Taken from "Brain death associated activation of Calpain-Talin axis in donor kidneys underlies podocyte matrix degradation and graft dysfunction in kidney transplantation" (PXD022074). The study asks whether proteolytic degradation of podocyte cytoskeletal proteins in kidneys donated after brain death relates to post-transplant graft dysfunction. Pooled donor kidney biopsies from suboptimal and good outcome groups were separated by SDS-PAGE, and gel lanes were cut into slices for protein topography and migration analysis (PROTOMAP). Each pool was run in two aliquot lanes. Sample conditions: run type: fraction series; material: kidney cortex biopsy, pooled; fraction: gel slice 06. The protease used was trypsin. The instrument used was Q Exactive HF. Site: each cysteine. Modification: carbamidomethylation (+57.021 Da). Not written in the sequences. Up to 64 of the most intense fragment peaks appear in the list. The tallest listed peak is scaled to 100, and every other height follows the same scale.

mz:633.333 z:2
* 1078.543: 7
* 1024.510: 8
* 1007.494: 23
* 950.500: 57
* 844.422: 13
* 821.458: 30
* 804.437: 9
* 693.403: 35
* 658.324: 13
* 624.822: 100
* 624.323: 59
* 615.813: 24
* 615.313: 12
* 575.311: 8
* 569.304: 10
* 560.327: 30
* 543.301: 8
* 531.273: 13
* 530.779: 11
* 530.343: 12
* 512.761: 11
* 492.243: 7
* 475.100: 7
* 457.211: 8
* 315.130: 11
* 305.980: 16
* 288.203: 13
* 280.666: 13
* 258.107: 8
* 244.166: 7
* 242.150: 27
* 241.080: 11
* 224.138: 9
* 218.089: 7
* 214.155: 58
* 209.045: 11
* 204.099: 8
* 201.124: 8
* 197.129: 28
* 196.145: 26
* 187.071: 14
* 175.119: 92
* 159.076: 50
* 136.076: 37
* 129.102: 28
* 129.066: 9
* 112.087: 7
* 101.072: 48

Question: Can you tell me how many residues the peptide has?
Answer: The peptide has 10 residues.

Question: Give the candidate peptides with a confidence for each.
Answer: QIYSVDQTRR 99%

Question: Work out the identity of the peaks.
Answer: y1 at 175.119, y4 at 560.327, y8 at 1024.510, y8^2 at 512.761, y9^2 at 569.304, b2 at 242.150, b4 at 492.243, y4-NH3 at 543.301, y5-NH3 at 658.324, y7-NH3 at 844.422, y8-NH3 at 1007.494, b2-H2O at 224.138, a1 at 101.072, a2 at 214.155, p-H2O^2 at 624.323, p-NH3^2 at 624.822, immonium R-NH3 at 112.087, immonium Y at 136.076
Another precursor seems to contribute: DAQEQYNKLR (2+), giving b2 at 187.071, y2 at 288.203, b3 at 315.130, y4 at 530.343, y5 at 693.403, y6 at 821.458, y7 at 950.500